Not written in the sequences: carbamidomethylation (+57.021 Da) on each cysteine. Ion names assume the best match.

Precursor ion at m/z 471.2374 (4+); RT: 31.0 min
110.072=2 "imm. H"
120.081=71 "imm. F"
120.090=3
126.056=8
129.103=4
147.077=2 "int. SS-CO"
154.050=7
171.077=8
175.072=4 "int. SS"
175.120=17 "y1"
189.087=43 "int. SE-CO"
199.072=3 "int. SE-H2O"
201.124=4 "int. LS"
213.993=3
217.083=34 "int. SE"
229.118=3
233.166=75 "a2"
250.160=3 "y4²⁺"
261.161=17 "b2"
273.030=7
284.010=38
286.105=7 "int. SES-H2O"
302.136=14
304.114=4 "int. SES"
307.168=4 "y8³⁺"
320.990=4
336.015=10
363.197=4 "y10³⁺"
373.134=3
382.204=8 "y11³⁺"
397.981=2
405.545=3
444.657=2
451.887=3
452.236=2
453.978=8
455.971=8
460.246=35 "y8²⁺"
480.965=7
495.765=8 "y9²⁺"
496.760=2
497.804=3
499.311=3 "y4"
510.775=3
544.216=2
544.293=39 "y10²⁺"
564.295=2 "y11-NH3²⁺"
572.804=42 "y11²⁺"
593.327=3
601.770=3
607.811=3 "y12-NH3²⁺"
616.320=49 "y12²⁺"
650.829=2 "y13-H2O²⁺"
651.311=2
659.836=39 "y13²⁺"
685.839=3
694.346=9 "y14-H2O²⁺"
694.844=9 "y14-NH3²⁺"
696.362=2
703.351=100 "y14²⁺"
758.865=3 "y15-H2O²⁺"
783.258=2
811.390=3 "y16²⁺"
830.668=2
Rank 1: FLSESSSGPAPHGEPARR, 0.99
Molecular formula: C80H124N26O27
Calculated mass: 1880.9129 Da
Precursor mass error: +4.0 ppm
Organism: Homo sapiens

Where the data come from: The origin of the sample is Homo sapiens. Enzyme used for proteolysis: trypsin. Note that fragmentation was by HCD.